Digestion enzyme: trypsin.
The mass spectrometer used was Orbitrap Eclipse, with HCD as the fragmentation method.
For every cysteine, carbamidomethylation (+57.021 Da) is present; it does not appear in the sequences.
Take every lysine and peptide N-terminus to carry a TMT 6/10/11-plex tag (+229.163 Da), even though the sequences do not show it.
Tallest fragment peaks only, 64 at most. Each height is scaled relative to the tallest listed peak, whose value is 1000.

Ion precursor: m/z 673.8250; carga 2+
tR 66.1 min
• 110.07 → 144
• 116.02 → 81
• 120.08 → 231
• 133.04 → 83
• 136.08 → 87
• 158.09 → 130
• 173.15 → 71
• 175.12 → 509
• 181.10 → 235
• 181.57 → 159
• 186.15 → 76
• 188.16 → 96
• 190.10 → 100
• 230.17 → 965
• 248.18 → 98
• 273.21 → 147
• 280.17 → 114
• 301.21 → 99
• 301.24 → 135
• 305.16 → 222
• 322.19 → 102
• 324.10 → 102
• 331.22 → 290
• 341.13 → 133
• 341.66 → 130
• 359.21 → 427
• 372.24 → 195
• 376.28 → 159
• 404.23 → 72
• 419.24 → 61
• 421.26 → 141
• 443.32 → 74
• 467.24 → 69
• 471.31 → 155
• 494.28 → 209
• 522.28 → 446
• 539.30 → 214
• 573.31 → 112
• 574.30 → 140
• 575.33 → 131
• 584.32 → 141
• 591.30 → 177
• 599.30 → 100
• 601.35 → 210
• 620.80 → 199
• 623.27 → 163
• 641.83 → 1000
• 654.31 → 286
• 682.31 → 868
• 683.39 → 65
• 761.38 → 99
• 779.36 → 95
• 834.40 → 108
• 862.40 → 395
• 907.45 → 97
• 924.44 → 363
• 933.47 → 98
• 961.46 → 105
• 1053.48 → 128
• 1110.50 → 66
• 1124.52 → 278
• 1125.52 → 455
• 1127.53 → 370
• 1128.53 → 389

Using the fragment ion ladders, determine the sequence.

Neutral mass 1345.635 Da (precursor m/z 673.8250, 2+).

Starting from water plus a proton (19.018), the y series reads from the C-terminus:
y1 175.12: +156.10 = R
y2 322.19: +147.07 = F
y3 421.26: +99.07 = V
Last y ion to whole peptide (MH+): 925.38 = a gap (residues unknown)

b ladder as read from the N-terminus, with a proton (1.007) as the base:
b1 359.21: +358.20 = E with the terminal +229.16
b2 522.28: +163.07 = Y
b3 682.31: +160.03 = C(+57.02)
b4 779.36: +97.05 = P

b 779.36 plus y 421.26 differs from the neutral mass plus two protons by 147.03 = M(+15.99)

Match: EYCPM[Oxidation]VFR, calculated mass 1345.636 Da.

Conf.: 0.99
Explained peaks:
| m/z | ion |
|---|---|
| 120.08 | immonium F |
| 133.04 | immonium C(cam) |
| 136.08 | immonium Y |
| 158.09 | y(1)-NH3 |
| 175.12 | y(1) |
| 230.17 | tag ion |
| 305.16 | y(2)-NH3 |
| 322.19 | y(2) |
| 331.22 | a(1) |
| 359.21 | b(1) |
| 404.23 | y(3)-NH3 |
| 421.26 | y(3) |
| 494.28 | a(2) |
| 522.28 | b(2) |
| 601.35 | y(5)-CH4SO |
| 641.83 | precursor-CH4SO(2+) |
| 654.31 | a(3) |
| 682.31 | b(3) |
| 761.38 | y(6)-CH4SO |
| 779.36 | b(4) |
| 862.40 | b(5)-CH4SO |
| 924.44 | y(7)-CH4SO |
| 961.46 | b(6)-CH4SO |